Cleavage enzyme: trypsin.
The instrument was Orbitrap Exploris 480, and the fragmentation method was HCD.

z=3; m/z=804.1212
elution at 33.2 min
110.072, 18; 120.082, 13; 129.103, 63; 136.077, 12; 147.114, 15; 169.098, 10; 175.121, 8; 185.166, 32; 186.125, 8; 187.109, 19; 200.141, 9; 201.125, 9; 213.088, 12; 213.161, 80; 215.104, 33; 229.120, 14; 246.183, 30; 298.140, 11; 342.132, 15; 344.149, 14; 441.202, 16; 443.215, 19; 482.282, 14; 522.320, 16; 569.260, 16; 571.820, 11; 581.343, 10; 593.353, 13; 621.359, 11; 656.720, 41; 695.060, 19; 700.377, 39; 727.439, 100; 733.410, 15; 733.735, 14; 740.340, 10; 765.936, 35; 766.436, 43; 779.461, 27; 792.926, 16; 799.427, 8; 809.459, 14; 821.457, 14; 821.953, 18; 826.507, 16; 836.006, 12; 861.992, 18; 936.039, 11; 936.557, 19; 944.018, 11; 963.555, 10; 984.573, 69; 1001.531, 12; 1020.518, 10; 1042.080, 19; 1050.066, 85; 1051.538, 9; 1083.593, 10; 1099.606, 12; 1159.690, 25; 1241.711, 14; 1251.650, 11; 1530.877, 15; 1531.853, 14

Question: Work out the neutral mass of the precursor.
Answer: 2409.342 Da, from (m/z − 1.00728) × 3.

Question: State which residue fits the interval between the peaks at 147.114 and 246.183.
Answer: For a gap of 99.069, the match is valine (V), with residue mass 99.068.

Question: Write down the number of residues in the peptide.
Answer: Peptide length = 23 residues.

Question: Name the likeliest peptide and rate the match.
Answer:
1. VDIDPAEIGKNVPVHVPIVGDVK (prob. 0.99)

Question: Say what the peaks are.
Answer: 727.439 -> y7, 984.573 -> y19++, 129.103 -> y1-H2O, 215.104 -> b2, 246.183 -> y2, 779.461 -> y15++, 1159.690 -> y11, 1042.080 -> y20++, 443.215 -> b4, 695.060 -> y20+++, 187.109 -> a2, 110.072 -> imm. H, 441.202 -> internal DIDP, 792.926 -> b15++, 826.507 -> y8, 147.114 -> y1, 344.149 -> internal DID, 482.282 -> y9++, 836.006 -> y16++, 1251.650 -> b12, 936.039 -> y18++, 298.140 -> internal PAE, 621.359 -> y12-NH3++, 740.340 -> b7, 963.555 -> y9